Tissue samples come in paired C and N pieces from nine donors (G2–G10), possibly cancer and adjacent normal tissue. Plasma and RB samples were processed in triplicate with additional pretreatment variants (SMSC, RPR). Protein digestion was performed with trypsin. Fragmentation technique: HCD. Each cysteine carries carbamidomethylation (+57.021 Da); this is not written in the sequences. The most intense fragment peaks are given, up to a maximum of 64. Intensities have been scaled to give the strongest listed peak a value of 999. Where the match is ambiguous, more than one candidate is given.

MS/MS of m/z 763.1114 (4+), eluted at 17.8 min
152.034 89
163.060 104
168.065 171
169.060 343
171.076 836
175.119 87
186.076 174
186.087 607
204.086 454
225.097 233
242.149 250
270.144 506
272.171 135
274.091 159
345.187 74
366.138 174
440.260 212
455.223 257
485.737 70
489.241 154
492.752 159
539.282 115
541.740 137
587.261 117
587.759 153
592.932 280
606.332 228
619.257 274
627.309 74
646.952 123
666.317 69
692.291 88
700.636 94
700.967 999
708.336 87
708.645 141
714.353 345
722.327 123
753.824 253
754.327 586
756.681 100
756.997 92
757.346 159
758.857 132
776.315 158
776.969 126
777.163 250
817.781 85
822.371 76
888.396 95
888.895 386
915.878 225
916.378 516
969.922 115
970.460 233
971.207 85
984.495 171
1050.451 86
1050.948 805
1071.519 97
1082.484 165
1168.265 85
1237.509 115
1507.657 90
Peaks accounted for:
175.12  y1
970.46  y9
485.74  y9²⁺
1071.52  y10
225.10  b2
627.31  y12-H2O²⁺
758.86  prec-NH3⁴⁺
Leading candidate: SHTSSTHHPEVTSTSTTSITPNHTSTGTR 0.60